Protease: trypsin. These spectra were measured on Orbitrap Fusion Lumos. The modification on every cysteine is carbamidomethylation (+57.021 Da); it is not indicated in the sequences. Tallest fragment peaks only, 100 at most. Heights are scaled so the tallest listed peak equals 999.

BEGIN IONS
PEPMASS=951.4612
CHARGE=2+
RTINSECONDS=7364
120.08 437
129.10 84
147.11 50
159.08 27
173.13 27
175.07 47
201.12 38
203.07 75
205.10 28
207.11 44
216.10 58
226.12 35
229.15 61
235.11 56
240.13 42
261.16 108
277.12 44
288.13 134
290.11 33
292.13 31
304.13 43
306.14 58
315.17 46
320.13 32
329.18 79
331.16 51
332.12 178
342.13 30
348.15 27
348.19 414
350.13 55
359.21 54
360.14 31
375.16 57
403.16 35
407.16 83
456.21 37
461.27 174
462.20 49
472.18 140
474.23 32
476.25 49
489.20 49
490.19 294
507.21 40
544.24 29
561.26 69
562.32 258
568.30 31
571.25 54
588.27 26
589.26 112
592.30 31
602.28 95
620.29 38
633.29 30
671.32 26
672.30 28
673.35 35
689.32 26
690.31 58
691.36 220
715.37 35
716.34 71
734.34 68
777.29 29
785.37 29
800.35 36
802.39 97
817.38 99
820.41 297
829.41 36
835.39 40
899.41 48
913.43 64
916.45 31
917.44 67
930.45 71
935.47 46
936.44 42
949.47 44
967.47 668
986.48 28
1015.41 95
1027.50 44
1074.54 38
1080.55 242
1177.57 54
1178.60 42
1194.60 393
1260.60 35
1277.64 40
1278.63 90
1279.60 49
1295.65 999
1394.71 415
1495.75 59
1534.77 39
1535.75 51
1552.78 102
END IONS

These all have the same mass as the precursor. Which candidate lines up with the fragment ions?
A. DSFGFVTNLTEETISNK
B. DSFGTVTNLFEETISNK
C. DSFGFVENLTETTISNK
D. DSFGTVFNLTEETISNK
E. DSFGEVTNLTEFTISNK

Answer B: DSFGTVTNLFEETISNK. Compare the matched b and y ions: 12 for A, 16 for B, 10 for C, 14 for D and 10 for E.

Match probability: 99%
Interpreted peaks: 129.10 -> y1-H2O; 147.11 -> y1; 159.08 -> internal GT; 173.13 -> internal TV-CO; 175.07 -> a2; 201.12 -> internal TV; 203.07 -> b2; 205.10 -> internal FG; 207.11 -> internal SF-CO; 216.10 -> internal TN; 235.11 -> internal SF; 261.16 -> y2; 277.12 -> internal FE; 288.13 -> internal FGT-H2O; 292.13 -> internal SFG; 306.14 -> internal FGT; 315.17 -> internal VTN; 329.18 -> internal TNL; 331.16 -> y3-NH3; 332.12 -> b3-H2O; 348.19 -> y3; 350.13 -> b3; 407.16 -> b4; 461.27 -> y4; 476.25 -> internal TNLF; 490.19 -> b5-H2O; 507.21 -> internal FEET; 562.32 -> y5; 589.26 -> b6-H2O; 673.35 -> y6-H2O; 690.31 -> b7-H2O; 691.36 -> y6; 802.39 -> y7-H2O; 820.41 -> y7; 917.44 -> b9-H2O; 949.47 -> y8-H2O; 967.47 -> y8; 1080.55 -> y9; 1177.57 -> y10-NH3; 1194.60 -> y10; 1277.64 -> y11-H2O; 1278.63 -> y11-NH3; 1295.65 -> y11; 1394.71 -> y12; 1534.77 -> y14-H2O; 1535.75 -> y14-NH3; 1552.78 -> y14